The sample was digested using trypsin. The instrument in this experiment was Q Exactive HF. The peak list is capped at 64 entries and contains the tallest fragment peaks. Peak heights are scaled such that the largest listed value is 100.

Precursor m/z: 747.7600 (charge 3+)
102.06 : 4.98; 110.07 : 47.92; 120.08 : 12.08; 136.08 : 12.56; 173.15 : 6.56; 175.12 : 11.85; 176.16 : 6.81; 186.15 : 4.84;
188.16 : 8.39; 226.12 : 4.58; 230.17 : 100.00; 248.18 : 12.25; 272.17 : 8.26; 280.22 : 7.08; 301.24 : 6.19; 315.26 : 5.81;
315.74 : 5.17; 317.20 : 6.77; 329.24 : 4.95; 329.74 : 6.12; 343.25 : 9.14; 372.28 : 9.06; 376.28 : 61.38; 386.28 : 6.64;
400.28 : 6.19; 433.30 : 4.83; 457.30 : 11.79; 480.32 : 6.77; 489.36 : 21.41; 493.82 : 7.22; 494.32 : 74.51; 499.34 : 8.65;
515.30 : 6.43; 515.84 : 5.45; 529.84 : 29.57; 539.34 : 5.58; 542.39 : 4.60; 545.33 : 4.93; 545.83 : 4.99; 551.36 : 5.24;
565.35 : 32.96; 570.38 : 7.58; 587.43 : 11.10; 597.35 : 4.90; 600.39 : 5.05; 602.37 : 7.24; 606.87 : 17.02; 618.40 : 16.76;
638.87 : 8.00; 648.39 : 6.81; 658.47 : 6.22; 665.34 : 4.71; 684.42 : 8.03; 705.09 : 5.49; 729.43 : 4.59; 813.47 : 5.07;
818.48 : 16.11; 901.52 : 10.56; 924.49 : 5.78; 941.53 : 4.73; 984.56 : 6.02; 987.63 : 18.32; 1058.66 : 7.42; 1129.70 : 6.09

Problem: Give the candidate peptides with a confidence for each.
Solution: [TMT6plex]-K[TMT6plex]AITDAAM[Oxidation]M[Oxidation]AEELK[TMT6plex]
Confidence: 90%

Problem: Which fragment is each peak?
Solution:
| m/z | ion |
|---|---|
| 230.17 | tag ion |
| 494.32 | b5++ |
| 376.28 | y1 |
| 565.35 | b7++ |
| 529.84 | b6++ |
| 489.36 | y2 |
| 987.63 | b5 |
| 618.40 | y3 |
| 818.48 | y5 |
| 587.43 | b1 |
| 901.52 | y6-CH4SO |
| 638.87 | b8++ |
| 1058.66 | b6 |
| 386.28 | b3++ |
| 658.47 | b2 |
| 329.74 | b2++ |
| 1129.70 | b7 |
| 924.49 | b13-H2O++ |
| 600.39 | y3-H2O |
| 102.06 | immonium E |
| 729.43 | y4-H2O |

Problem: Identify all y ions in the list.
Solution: y1, y2, y3 and y5.

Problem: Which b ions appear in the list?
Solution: b1, b2, b3, b5, b6, b7 and b8.